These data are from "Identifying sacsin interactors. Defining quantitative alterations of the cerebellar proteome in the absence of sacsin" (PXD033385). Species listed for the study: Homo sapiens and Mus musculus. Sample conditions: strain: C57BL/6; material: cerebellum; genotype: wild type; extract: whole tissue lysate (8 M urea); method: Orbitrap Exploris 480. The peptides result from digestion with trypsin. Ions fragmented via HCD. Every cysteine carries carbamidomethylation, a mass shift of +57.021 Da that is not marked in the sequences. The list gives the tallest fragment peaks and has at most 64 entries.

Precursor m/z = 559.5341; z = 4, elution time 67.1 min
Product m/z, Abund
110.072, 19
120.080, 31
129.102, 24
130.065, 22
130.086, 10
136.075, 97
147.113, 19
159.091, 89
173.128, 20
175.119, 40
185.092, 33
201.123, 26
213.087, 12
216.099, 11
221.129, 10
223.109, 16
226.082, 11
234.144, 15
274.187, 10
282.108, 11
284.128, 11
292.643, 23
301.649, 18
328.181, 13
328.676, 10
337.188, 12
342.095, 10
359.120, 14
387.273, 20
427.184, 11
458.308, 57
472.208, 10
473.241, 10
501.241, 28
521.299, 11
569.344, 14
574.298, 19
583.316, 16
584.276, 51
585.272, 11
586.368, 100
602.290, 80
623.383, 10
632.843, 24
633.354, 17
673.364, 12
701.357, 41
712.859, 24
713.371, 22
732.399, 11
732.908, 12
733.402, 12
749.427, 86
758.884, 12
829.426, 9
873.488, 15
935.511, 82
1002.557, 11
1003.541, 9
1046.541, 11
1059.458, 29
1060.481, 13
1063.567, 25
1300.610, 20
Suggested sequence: SREQTVQDDLQWYQALVR (99%)
Modified residues: none
Elemental formula: C97H151N29O32
Monoisotopic mass: 2234.1080 Da
Error: -0.3 ppm
Matched intensity: 65%
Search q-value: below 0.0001
Protein: Metabotropic glycine receptor (Gpr158, Q8C419)
Location: 145-162
Measured neutral mass: 2234.107 Da
Matched peaks: 136.075 (imm. Y), 159.091 (imm. W), 173.128 (internal-TV-CO), 175.119 (y1), 201.123 (internal-TV), 274.187 (y2), 292.643 (b5-H2O++), 301.649 (b5++), 359.120 (internal-QDD), 387.273 (y3), 458.308 (y4), 501.241 (b4), 569.344 (y5-NH3), 574.298 (a5), 584.276 (b5-H2O), 586.368 (y5), 602.290 (b5), 673.364 (a6), 701.357 (b6), 732.399 (y6-NH3), 749.427 (y6), 758.884 (y12-H2O++), 935.511 (y7), 1046.541 (y8-NH3), 1059.458 (b9), 1063.567 (y8), 1300.610 (b11)